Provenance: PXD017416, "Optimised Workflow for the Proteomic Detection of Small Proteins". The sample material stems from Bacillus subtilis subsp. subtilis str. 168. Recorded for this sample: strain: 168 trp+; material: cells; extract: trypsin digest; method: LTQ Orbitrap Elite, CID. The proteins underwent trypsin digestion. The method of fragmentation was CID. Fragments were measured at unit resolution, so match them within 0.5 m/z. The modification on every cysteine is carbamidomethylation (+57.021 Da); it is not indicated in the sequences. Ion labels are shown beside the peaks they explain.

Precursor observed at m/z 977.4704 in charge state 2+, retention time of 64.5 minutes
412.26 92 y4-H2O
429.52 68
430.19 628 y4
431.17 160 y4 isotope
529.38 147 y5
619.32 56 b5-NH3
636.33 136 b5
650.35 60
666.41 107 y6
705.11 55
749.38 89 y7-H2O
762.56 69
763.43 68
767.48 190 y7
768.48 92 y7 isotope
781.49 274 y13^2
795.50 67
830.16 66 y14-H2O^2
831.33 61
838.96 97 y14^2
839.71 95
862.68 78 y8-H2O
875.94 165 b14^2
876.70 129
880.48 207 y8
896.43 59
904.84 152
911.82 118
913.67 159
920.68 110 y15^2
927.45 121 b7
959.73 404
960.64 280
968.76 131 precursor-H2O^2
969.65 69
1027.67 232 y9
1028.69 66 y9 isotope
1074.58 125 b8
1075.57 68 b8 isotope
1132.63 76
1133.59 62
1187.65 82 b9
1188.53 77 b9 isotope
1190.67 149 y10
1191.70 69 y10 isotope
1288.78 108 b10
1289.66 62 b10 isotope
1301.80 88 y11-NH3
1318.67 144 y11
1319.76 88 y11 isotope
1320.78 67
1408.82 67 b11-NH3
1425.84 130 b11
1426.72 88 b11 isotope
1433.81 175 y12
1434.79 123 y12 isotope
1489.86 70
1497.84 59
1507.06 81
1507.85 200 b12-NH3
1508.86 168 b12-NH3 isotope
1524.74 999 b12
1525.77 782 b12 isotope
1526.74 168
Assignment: NYDKDQYFLTHVPEGK - confident, 99%
Modified residues: none
Formula: C89H128N22O28
Theoretical neutral mass: 1952.9268 Da
Mass error: -0.3 ppm
Intensity explained: 74%
Bonds covered: 13 of 15
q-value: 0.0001
Source protein: ATP-dependent zinc metalloprotease FtsH (ftsH, P37476)
Residues: 69-84
Measured neutral mass: 1952.926 Da
Residues whose order the peaks leave open: P13-E14, G15-K16